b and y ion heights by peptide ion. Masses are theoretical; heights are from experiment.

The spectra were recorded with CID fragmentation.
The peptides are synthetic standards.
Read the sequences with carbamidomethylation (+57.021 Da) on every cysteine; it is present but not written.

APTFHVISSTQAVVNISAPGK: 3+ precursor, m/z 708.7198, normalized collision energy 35
230.132 1 y5²⁺
270.145 1 b3
286.674 1 y6²⁺
301.187 24 y3
327.174 3 b6²⁺
343.695 3 y7²⁺
372.224 28 y4
393.229 3 y8²⁺
417.213 2 b4
427.232 5 b8²⁺
459.256 15 y5
478.282 8 y10²⁺
521.272 4 b10²⁺
542.311 5 y11²⁺
554.272 3 b5
572.340 13 y6
585.301 10 b11²⁺
620.820 41 b12²⁺
636.351 7 y13²⁺
670.354 48 b13²⁺
686.383 48 y7
719.888 7 b14²⁺
736.409 5 y15²⁺
766.425 11 b7
776.910 12 b15²⁺
785.452 38 y8
833.452 34 b16²⁺
853.457 10 b8
854.473 9 y17²⁺
876.968 83 b17²⁺
884.520 26 y9
912.486 65 b18²⁺
940.489 10 b9
955.557 100 y10
961.013 15 b19²⁺
978.531 5 y19²⁺
989.523 13 b20²⁺
1041.536 5 b10
1083.616 3 y11
1169.595 3 b11
1184.663 1 y12
1240.632 4 b12
1271.695 2 y13
1339.700 2 b13
1438.769 1 b14

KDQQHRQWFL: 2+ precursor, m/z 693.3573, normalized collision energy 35
244.129 4 b2
279.170 2 y2
319.156 1 b5²⁺
372.188 2 b3
375.208 1 y5²⁺
397.207 2 b6²⁺
443.738 1 y6²⁺
461.236 4 b7²⁺
465.250 4 y3
500.246 2 b4
554.276 30 b8²⁺
571.796 10 y8²⁺
593.308 2 y4
627.810 100 b9²⁺
629.310 24 y9²⁺
637.305 18 b5
749.409 17 y5
793.406 10 b6
886.468 19 y6
921.465 7 b7
1014.527 7 y7
1107.544 3 b8
1142.585 10 y8
1254.613 1 b9
1257.612 8 y9

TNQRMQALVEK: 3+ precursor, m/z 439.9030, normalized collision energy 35
147.113 1 y1
188.116 1 y3²⁺
216.098 9 b2
244.658 3 y4²⁺
250.632 2 b4²⁺
276.155 1 y2
280.176 1 y5²⁺
316.153 3 b5²⁺
344.156 2 b3
344.205 2 y6²⁺
375.224 7 y3
380.182 5 b6²⁺
409.726 2 y7²⁺
415.701 5 b7²⁺
472.243 2 b8²⁺
488.308 22 y4
500.258 1 b4
521.777 2 b9²⁺
551.805 100 y9²⁺
559.345 18 y5
586.298 3 b10²⁺
608.827 24 y10²⁺
631.298 2 b5
687.404 5 y6
759.357 1 b6
818.444 1 y7
830.394 1 b7
943.478 1 b8

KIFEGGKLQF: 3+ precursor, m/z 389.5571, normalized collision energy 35
166.086 30 y1
195.131 1 b3²⁺
242.186 3 b2
259.652 11 b4²⁺
268.166 1 y4²⁺
288.163 10 b5²⁺
294.145 1 y2
296.676 1 y5²⁺
316.674 7 b6²⁺
325.187 4 y6²⁺
380.721 14 b7²⁺
389.255 1 b3
407.229 1 y3
437.263 2 b8²⁺
501.293 100 b9²⁺
518.297 7 b4
535.324 2 y4
575.319 6 b5
592.345 1 y5
632.340 5 b6
649.367 2 y6
760.435 1 b7
778.409 1 y7
873.519 1 b8

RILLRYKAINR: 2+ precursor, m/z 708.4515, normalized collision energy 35
270.192 1 b2
289.162 1 y2
301.193 1 y5²⁺
383.277 1 b3
402.246 1 y3
408.266 3 b6²⁺
472.314 1 b7²⁺
473.283 4 y4
496.361 2 b4
517.317 1 y8²⁺
564.374 5 b9²⁺
601.378 8 y5
630.401 100 y10²⁺
652.462 6 b5
764.441 8 y6
815.525 1 b6
920.542 1 y7
943.620 2 b7
1014.657 1 b8
1033.626 1 y8
1127.741 2 b9
1146.711 1 y9
1241.784 13 b10
1259.795 7 y10

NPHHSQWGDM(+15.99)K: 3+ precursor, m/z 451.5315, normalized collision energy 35
147.113 3 y1
175.085 1 b3²⁺
212.103 12 b2
233.602 1 y4²⁺
287.130 5 b5²⁺
294.148 94 y2
326.642 2 y5²⁺
349.162 3 b3
351.159 28 b6²⁺
390.671 9 y6²⁺
409.175 9 y3
434.187 86 y7²⁺
444.199 15 b7²⁺
466.197 38 y4
472.710 9 b8²⁺
486.221 13 b4
502.716 22 y8²⁺
530.223 65 b9²⁺
571.246 100 y9²⁺
573.253 4 b5
603.741 5 b10²⁺
619.772 14 y10²⁺
652.276 33 y5
701.311 6 b6
780.334 1 y6
1004.425 1 y8

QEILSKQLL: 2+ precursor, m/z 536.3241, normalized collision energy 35
245.186 25 y2
251.173 1 y4²⁺
258.108 18 b2
350.205 1 b6²⁺
351.231 6 y6²⁺
371.193 27 b3
373.245 11 y3
407.773 10 y7²⁺
414.235 12 b7²⁺
470.777 100 b8²⁺
472.295 5 y8²⁺
484.277 22 b4
501.340 51 y4
571.309 19 b5
588.372 96 y5
699.404 11 b6
701.456 53 y6
814.540 34 y7
827.462 20 b7
940.546 9 b8
943.582 1 y8

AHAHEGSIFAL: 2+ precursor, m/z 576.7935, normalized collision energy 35
203.139 3 y2
209.103 1 b2
280.140 1 b3
302.135 1 b6²⁺
345.651 1 b7²⁺
350.207 4 y3
402.193 5 b8²⁺
417.199 1 b4
463.292 1 y4
475.728 36 b9²⁺
511.246 100 b10²⁺
541.275 1 y10²⁺
546.242 1 b5
550.324 1 y5
603.263 1 b6
607.345 1 y6
690.295 2 b7
736.388 1 y7
803.379 11 b8
873.446 1 y8
944.484 2 y9
950.448 9 b9
1021.485 2 b10

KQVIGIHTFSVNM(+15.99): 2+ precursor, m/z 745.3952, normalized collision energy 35
257.161 2 b2
280.096 24 y2
320.213 2 b6²⁺
356.229 10 b3
379.165 4 y3
426.189 3 y7²⁺
439.266 5 b8²⁺
466.197 10 y4
469.313 9 b4
511.242 2 y9²⁺
526.335 5 b5
556.317 5 b10²⁺
567.784 4 y10²⁺
613.265 11 y5
617.318 11 y11²⁺
639.419 59 b6
662.872 100 b12²⁺
681.348 70 y12²⁺
714.313 74 y6
776.478 22 b7
851.372 48 y7
877.525 21 b8
964.456 4 y8
1021.477 28 y9
1024.594 27 b9
1111.626 8 b10
1134.561 13 y10
1210.694 48 b11
1233.630 8 y11
1324.737 18 b12
1361.688 12 y12

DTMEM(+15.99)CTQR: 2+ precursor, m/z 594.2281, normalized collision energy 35
175.119 4 y1
217.082 4 b2
303.178 13 y2
348.122 3 b3
356.149 1 y5²⁺
404.225 13 y3
420.671 3 y6²⁺
477.165 21 b4
486.191 100 y7²⁺
536.715 9 y8²⁺
564.256 27 y4
624.200 10 b5
711.291 44 y5
784.231 7 b6
840.334 49 y6
885.279 6 b7
971.374 14 y7
1013.337 10 b8
1072.422 1 y8

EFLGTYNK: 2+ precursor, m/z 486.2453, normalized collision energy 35
147.113 2 y1
261.156 8 y2
263.137 1 y4²⁺
277.118 8 b2
291.648 1 y5²⁺
348.190 33 y6²⁺
390.202 6 b3
421.724 1 y7²⁺
424.219 47 y3
447.224 2 b4
525.267 24 y4
548.271 2 b5
582.288 100 y5
695.372 28 y6
711.335 1 b6
825.378 1 b7
842.441 1 y7

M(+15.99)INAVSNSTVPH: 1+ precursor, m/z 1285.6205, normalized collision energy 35
375.170 2 b3
446.207 7 b4
453.246 4 y4
540.278 5 y5
545.275 14 b5
632.307 3 b6
654.321 5 y6
741.353 19 y7
746.350 6 b7
833.382 11 b8
840.421 5 y8
911.458 7 y9
934.430 58 b9
1025.501 13 y10
1033.498 100 b10
1130.551 7 b11

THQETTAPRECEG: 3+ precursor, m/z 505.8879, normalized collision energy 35
184.090 1 b3²⁺
205.082 3 y2
239.114 1 b2
248.611 1 b4²⁺
299.135 4 b5²⁺
325.632 1 y5²⁺
349.659 10 b6²⁺
365.113 9 y3
367.172 29 b3
374.158 65 y6²⁺
385.177 85 b7²⁺
409.677 19 y7²⁺
433.704 2 b8²⁺
460.201 8 y8²⁺
494.155 85 y4
496.215 3 b4
510.724 1 y9²⁺
511.754 1 b9²⁺
575.246 1 y10²⁺
576.276 10 b10²⁺
597.263 4 b5
639.275 2 y11²⁺
650.256 3 y5
656.291 55 b11²⁺
698.310 14 b6
707.804 1 y12²⁺
720.812 95 b12²⁺
747.309 100 y6
769.348 26 b7
818.346 8 y7
919.394 2 y8
1020.441 1 y9

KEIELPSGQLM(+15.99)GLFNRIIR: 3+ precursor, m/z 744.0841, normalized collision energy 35
258.145 3 b2
279.198 1 y4²⁺
288.203 1 y2
307.181 1 b5²⁺
336.219 1 y5²⁺
371.229 4 b3
399.224 1 b7²⁺
401.287 1 y3
466.295 1 y7²⁺
494.806 1 y8²⁺
500.271 3 b4
548.306 1 b10²⁺
557.388 1 y4
568.324 2 y9²⁺
613.356 13 b5
621.824 1 b11²⁺
624.866 1 y10²⁺
650.334 1 b12²⁺
671.431 1 y5
706.876 1 b13²⁺
717.406 19 y12²⁺
760.922 4 y13²⁺
780.411 1 b14²⁺
797.440 1 b7
809.448 100 y14²⁺
818.500 1 y6
837.432 1 b15²⁺
854.462 1 b8
865.990 31 y15²⁺
915.483 1 b16²⁺
930.512 33 y16²⁺
931.584 10 y7
972.025 1 b17²⁺
982.520 1 b9
987.054 59 y17²⁺
988.605 6 y8
1028.567 5 b18²⁺
1051.575 66 y18²⁺
1095.604 1 b10
1135.641 1 y9
1242.640 1 b11
1248.724 1 y10
1299.661 1 b12
1412.745 1 b13
1520.837 1 y13
1673.857 1 b15